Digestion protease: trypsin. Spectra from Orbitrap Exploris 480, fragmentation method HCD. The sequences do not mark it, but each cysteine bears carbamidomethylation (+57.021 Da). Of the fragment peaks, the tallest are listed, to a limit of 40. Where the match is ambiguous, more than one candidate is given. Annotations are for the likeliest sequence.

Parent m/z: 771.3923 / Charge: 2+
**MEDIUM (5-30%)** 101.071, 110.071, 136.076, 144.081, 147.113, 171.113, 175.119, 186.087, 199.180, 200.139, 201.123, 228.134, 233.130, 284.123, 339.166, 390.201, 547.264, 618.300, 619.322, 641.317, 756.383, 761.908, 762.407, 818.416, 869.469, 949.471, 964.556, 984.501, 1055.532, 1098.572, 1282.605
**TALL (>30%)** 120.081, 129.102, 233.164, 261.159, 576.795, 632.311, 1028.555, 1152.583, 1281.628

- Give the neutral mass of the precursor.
  (m/z − 1.00728) × 2 = 1540.770 Da.

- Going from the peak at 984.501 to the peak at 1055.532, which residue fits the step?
  The interval measures 71.031 and matches alanine (A), residue mass 71.037.

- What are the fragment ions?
  175.12,y1
619.32,y5
756.38,y6
869.47,y7
984.50,y8
1055.53,y9
1152.58,y10
576.80,y10^2
1281.63,y11
641.32,y11^2
261.16,b2
390.20,b3
632.31,y11-18^2
233.16,a2
284.12,int. PAD
110.07,imm(H)
120.08,imm(F)

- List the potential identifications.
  {"FIEPADLHAEMLR": "99%"}
Likely also present: ANLSEPISLAPM[Oxidation]QR (2+, m/z 771.90): b2 186.09, y4 547.26, y5 618.30, y7 818.42, y9 1028.56